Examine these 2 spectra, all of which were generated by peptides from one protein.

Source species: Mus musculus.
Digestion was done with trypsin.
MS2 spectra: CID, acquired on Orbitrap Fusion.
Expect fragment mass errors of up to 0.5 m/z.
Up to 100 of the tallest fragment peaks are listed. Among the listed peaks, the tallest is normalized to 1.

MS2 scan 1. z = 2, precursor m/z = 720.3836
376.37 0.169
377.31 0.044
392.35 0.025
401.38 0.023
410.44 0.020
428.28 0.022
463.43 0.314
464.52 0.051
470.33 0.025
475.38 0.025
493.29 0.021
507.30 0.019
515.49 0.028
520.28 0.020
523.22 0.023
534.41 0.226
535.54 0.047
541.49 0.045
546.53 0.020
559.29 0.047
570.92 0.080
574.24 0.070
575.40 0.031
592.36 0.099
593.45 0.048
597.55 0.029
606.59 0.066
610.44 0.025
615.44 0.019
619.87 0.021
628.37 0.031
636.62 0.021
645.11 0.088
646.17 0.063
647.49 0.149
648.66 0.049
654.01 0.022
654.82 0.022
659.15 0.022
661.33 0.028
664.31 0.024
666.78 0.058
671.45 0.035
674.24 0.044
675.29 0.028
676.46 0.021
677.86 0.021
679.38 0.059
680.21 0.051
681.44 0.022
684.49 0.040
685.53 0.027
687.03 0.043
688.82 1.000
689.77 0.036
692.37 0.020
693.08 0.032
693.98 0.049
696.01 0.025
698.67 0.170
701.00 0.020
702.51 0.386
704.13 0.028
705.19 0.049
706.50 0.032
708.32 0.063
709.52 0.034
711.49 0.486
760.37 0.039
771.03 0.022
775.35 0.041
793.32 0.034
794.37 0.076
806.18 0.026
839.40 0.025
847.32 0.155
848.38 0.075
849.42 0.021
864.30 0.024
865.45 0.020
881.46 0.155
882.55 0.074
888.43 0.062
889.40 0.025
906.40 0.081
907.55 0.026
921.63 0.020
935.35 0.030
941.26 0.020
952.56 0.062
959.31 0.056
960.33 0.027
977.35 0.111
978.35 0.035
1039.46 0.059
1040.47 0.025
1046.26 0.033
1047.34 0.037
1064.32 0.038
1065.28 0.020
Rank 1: IDATSASM[+15.9949]LASK[+229.1629], 99%
Peaks accounted for: 376.37 = y1, 377.31 = y1 iso1, 463.43 = y2, 464.52 = y2 iso1, 534.41 = y3, 535.54 = y3 iso1, 559.29 = b6, 570.92 = y9++, 628.37 = b7-H2O, 647.49 = y4, 648.66 = y4 iso1, 711.49 = precursor-H2O++, 775.35 = b8-H2O, 793.32 = b8, 794.37 = y5, 881.46 = y6, 882.55 = y6 iso1, 888.43 = b9-H2O, 889.40 = b9-H2O iso1, 906.40 = b9, 907.55 = b9 iso1, 952.56 = y7, 977.35 = b10, 978.35 = b10 iso1, 1039.46 = y8, 1040.47 = y8 iso1

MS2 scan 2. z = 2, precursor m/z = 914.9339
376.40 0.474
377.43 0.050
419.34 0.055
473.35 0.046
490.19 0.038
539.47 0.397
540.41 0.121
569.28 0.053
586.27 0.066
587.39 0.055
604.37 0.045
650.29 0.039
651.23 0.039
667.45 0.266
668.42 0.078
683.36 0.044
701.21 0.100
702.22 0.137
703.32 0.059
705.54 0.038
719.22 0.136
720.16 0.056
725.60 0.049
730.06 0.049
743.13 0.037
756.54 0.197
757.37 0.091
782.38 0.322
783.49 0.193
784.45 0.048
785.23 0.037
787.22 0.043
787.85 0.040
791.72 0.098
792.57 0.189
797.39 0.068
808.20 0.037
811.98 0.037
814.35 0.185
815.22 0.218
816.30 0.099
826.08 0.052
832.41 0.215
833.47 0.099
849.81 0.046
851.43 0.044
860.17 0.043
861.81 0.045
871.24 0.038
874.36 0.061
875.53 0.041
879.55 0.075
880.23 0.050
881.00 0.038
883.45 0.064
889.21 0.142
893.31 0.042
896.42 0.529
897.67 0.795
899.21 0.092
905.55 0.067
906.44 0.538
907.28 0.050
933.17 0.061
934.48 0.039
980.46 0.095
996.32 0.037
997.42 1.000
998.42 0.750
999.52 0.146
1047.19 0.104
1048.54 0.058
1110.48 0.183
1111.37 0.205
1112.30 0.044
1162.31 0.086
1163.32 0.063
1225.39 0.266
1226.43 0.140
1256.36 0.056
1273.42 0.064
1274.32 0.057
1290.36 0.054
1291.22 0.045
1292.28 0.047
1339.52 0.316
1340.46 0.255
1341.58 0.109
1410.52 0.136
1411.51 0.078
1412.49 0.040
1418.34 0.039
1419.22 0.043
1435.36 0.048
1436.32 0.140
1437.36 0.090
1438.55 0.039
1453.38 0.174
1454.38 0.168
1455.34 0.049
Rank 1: MDATANDITNDQYK[+229.1629], 99%
Peaks accounted for: 376.40 = y1, 377.43 = y1 iso1, 490.19 = b5, 539.47 = y2, 540.41 = y2 iso1, 586.27 = b6-H2O, 650.29 = y3-NH3, 667.45 = y3, 668.42 = y3 iso1, 701.21 = b7-H2O, 702.22 = b7-NH3, 703.32 = b7-NH3 iso1, 719.22 = b7, 720.16 = b7 iso1, 756.54 = y11++, 782.38 = y4, 783.49 = y4 iso1, 791.72 = y12++, 814.35 = b8-H2O, 815.22 = b8-NH3, 816.30 = b8-NH3 iso1, 832.41 = b8, 833.47 = b8 iso1, 896.42 = y5, 980.46 = y6-NH3, 997.42 = y6, 998.42 = y6 iso1, 1047.19 = b10, 1110.48 = y7, 1162.31 = b11, 1163.32 = b11 iso1, 1225.39 = y8, 1226.43 = y8 iso1, 1273.42 = b12-NH3, 1274.32 = b12-NH3 iso1, 1290.36 = b12, 1291.22 = b12 iso1, 1339.52 = y9, 1340.46 = y9 iso1, 1410.52 = y10, 1411.51 = y10 iso1, 1453.38 = b13, 1454.38 = b13 iso1

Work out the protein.
Protein disulfide-isomerase A4 (Pdia4, P08003).

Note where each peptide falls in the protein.
IDATSASMLASK (113-124), MDATANDITNDQYK (576-589).

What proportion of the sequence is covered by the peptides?
That is 26 of 638 residues, so 4%.